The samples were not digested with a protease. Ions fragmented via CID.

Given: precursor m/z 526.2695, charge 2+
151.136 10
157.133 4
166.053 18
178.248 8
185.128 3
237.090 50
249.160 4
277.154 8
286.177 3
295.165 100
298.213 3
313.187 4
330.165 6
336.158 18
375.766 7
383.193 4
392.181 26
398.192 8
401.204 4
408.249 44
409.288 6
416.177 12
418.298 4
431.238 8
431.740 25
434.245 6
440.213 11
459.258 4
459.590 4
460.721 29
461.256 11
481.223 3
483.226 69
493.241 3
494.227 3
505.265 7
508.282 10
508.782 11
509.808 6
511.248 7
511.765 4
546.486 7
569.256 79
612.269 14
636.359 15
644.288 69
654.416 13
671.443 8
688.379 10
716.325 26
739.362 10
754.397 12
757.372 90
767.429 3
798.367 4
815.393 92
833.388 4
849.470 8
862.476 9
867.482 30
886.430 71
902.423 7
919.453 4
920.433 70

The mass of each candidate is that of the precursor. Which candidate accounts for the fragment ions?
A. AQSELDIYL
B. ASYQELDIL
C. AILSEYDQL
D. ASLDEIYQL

A
How many b and y ions does each candidate match? 7 for A, 1 for B, 3 for C and 1 for D.

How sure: almost certain, 99%
Assigned peaks:
- y2-H2O, 277.154
- y2, 295.165
- SEL internal, 330.165
- DIY internal, 392.181
- y3, 408.249
- b4, 416.177
- y4-H2O, 505.265
- b5-H2O, 511.248
- y5, 636.359
- b6, 644.288
- b7-H2O, 739.362
- b7, 757.372
- b8-H2O, 902.423
- b8, 920.433
Likely also present: DPNLEFVAM(ox)/2 at m/z 526.24, with y1 166.053, y2 237.090, y3 336.158, b4 440.213, y4 483.226, b5 569.256, y5 612.269, b6 716.325, b7 815.393, b8 886.430